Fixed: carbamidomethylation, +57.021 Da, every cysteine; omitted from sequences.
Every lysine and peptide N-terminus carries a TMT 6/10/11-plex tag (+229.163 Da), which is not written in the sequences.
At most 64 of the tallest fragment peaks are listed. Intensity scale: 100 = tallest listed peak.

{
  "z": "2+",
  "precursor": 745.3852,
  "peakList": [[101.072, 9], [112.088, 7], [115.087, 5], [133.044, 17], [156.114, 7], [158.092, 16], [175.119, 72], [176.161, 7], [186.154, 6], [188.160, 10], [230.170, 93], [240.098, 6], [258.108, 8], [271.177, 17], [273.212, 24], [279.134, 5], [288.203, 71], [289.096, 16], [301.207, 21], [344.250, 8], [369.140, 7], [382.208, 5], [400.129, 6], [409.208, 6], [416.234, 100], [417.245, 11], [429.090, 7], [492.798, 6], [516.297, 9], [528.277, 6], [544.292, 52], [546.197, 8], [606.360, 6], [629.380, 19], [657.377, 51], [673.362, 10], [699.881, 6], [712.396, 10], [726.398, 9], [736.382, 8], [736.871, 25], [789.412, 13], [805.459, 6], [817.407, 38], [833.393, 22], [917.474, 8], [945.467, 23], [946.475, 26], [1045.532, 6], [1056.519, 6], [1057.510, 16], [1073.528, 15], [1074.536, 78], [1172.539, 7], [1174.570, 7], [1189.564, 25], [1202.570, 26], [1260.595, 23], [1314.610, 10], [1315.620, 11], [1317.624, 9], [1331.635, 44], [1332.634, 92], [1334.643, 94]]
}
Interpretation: ADQLCQQELR (almost certain)
Modified residues: only the fixed ones
Elemental formula: C58[13C]4H105N18[15N]O21S
Error: +0.1 ppm
Bonds covered: 9 of 9
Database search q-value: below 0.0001
Measured neutral mass: 1488.756 Da
Residues the ladder does not order: none
Peak labels:
m/z 175.119: y1
m/z 288.203: y2
m/z 417.245: y3
m/z 673.362: y5
m/z 833.393: y6
m/z 946.475: y7
m/z 1074.536: y8
m/z 1189.564: y9
m/z 301.207: b1
m/z 416.234: b2
m/z 544.292: b3
m/z 657.377: b4
m/z 817.407: b5
m/z 945.467: b6
m/z 1073.528: b7
m/z 1202.570: b8
m/z 158.092: y1-NH3
m/z 271.177: y2-NH3
m/z 528.277: y4-NH3
m/z 1057.510: y8-NH3
m/z 1172.539: y9-NH3
m/z 273.212: a1
m/z 516.297: a3
m/z 629.380: a4
m/z 789.412: a5
m/z 917.474: a6
m/z 1045.532: a7
m/z 1174.570: a8
m/z 736.382: precursor-H2O(2+)
m/z 736.871: precursor-NH3(2+)
m/z 240.098: int QE-H2O
m/z 258.108: int QE
m/z 289.096: int CQ
m/z 546.197: int CQQE
m/z 101.072: imm. Q
m/z 112.088: imm. R-NH3
m/z 133.044: imm. C(cam)
m/z 230.170: intact tag

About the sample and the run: Species of origin: Rattus norvegicus. Recorded for this sample: strain: INS-1E; material: cell lysate; medium: Krebs-Ringer bicarbonate HEPES buffer; multiplexed conditions: high glucose 16.7 mM and low glucose 2.5 mM at 5, 30 and 60 min. Digested with trypsin. Recorded on LTQ Orbitrap Elite.